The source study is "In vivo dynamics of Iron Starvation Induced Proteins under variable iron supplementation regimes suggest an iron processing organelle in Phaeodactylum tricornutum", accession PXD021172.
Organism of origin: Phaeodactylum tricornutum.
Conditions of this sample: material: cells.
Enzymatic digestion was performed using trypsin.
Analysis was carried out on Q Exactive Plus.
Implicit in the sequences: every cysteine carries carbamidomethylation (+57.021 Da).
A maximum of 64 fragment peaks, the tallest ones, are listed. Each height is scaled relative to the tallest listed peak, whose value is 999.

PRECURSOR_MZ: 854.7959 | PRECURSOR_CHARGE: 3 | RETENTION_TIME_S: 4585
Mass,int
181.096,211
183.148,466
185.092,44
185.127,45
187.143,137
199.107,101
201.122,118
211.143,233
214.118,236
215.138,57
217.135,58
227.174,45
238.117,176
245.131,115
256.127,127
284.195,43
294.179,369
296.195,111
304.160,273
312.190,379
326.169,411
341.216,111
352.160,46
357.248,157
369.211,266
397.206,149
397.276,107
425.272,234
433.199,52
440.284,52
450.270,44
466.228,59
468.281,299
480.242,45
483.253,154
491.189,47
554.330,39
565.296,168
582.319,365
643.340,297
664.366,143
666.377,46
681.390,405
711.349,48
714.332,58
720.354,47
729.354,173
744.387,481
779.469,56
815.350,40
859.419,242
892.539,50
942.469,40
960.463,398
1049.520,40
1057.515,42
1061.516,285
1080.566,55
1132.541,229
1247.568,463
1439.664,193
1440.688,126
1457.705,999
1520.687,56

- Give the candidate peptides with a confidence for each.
  VNPSALVPTLIPIDATTDTPIEER [very high, 99%]

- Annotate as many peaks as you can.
  304.160 y2 | 433.199 y3 | 643.340 y5 | 744.387 y6 | 859.419 y7 | 960.463 y8 | 1061.516 y9 | 1132.541 y10 | 1247.568 y11 | 1457.705 y13 | 729.354 y13 2+ | 214.118 b2 | 582.319 b6 | 681.390 b7 | 1440.688 y13-NH3 | 720.354 y13-H2O 2+ | 565.296 b6-NH3 | 664.366 b7-NH3 | 554.330 a6 | 181.096 int. PT-H2O | 183.148 int. IP-CO | 185.092 int. PS | 185.127 int. AL | 187.143 int. TL-CO | 199.107 int. PT | 211.143 int. IP | 215.138 int. TL | 227.174 int. LI | 238.117 int. PSA-H2O | 256.127 int. PSA | 284.195 int. ALV | 294.179 int. PTL-H2O | 312.190 int. PTL | 326.169 int. PID | 369.211 int. PSAL | 397.206 int. PIDA | 425.272 int. PTLI | 468.281 int. PSALV

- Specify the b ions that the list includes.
  b2, b6 and b7.

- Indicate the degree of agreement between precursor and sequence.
  +2.7 ppm, based on a calculated m/z of 854.7936.